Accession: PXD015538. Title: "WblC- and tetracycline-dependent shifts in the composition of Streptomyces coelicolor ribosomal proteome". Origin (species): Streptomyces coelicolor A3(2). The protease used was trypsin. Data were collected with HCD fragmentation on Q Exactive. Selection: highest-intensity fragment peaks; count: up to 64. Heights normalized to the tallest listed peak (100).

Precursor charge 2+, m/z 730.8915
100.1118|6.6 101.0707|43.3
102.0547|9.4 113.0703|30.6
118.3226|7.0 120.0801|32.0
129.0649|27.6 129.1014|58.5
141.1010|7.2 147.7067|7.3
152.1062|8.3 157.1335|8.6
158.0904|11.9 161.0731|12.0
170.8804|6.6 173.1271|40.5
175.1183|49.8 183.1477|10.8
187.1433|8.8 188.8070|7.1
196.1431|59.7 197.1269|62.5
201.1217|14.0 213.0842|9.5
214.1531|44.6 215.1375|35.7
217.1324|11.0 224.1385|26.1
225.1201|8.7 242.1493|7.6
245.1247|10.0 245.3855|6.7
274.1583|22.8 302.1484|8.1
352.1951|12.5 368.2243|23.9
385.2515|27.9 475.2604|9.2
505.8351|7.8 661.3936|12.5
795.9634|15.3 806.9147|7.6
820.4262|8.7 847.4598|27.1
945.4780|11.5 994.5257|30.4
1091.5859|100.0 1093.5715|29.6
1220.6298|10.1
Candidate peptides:
1) QIQPFGEYLPLR (confident)
Modifications: none; Monoisotopic mass: 1459.7823 Da; Error: -9.5 ppm; Intensity explained: 47%; Precursor neutral mass: 1459.768 Da; Residues whose order the peaks leave open: Q1-I2, G6-E7, Y8-L9, P10-L11
Annotation:
100.1118|6.6(?) 101.0707|43.3(a1)
102.0547|9.4(immonium E) 113.0703|30.6(?)
118.3226|7.0(?) 120.0801|32.0(immonium F)
129.0649|27.6(?) 129.1014|58.5(?)
141.1010|7.2(?) 147.7067|7.3(?)
152.1062|8.3(?) 157.1335|8.6(?)
158.0904|11.9(y1-NH3) 161.0731|12.0(?)
170.8804|6.6(?) 173.1271|40.5(?)
175.1183|49.8(y1) 183.1477|10.8(?)
187.1433|8.8(?) 188.8070|7.1(?)
196.1431|59.7(?) 197.1269|62.5(?)
201.1217|14.0(?) 213.0842|9.5(?)
214.1531|44.6(a2) 215.1375|35.7(?)
217.1324|11.0(internal PF-CO) 224.1385|26.1(b2-H2O)
225.1201|8.7(b2-NH3) 242.1493|7.6(b2)
245.1247|10.0(internal PF) 245.3855|6.7(?)
274.1583|22.8(?) 302.1484|8.1(internal PFG)
352.1951|12.5(b3-H2O) 368.2243|23.9(y3-NH3)
385.2515|27.9(y3) 475.2604|9.2(?)
505.8351|7.8(?) 661.3936|12.5(y5)
795.9634|15.3(?) 806.9147|7.6(?)
820.4262|8.7(?) 847.4598|27.1(y7)
945.4780|11.5(?) 994.5257|30.4(y8)
1091.5859|100.0(y9) 1093.5715|29.6(?)
1220.6298|10.1(?)